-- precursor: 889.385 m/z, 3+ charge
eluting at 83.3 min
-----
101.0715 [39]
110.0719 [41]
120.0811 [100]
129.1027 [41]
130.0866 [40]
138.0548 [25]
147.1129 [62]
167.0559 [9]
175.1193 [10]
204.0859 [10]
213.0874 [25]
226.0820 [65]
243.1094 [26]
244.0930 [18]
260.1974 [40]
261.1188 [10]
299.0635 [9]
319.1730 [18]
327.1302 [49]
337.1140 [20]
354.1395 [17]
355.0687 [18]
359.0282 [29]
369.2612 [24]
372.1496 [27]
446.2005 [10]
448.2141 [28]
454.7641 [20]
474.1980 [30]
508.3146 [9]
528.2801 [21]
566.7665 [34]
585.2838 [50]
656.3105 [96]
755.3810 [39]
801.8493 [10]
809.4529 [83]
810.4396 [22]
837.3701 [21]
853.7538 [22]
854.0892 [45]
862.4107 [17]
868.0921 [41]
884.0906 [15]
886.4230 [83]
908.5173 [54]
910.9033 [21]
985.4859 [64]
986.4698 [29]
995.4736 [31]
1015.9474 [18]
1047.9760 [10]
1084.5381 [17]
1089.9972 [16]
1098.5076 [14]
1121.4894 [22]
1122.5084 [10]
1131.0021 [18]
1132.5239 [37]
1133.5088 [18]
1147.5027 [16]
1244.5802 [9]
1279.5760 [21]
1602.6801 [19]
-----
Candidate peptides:
  ENQPDNFFAGGEDC[Carbamidomethyl]VVMVAHESGR picked at isotope +1 0.90
Modifications: carbamidomethylation on C14
Molecular formula: C111H165N33O40S2
Theoretical neutral mass: 2664.1333 Da
Share of listed intensity explained: 49%
Backbone bonds with an ion: 15 of 23
From protein: Neurocan core protein (NCAN, O14594)
Protein positions: 1171-1194
What each peak is: {"Imm-Q": 101.0715, "Imm-H": 110.0719, "Imm-F": 120.0811, "y1": 175.1193, "internal PD": 213.0874, "b2-H2O": 226.0820, "internal NQ": 243.1094, "b2": 244.0930, "y3": 319.1730, "internal PDN": 327.1302, "b3-H2O": 354.1395, "b3": 372.1496, "y4": 448.2141, "internal PDNF": 474.1980, "y5": 585.2838, "y6": 656.3105, "y7": 755.3810, "y15++": 801.8493, "y16++": 837.3701, "y8": 886.4230, "y17++": 910.9033, "y9": 985.4859, "y10": 1084.5381, "y21++": 1147.5027, "y11": 1244.5802, "y15": 1602.6801}

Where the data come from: Source species: Homo sapiens. CSF proteins reduced (DTT), alkylated (iodoacetamide), trypsin digested; nanoUPLC C18 HSS T3 column, 120 min gradient; Q Exactive DDA Top12; Progenesis label-free quantification, Mascot search. Recorded for this sample: material: cerebrospinal fluid; method: label-free nanoLC-MS/MS, Q Exactive DDA Top12. Precursor fragmentation: HCD.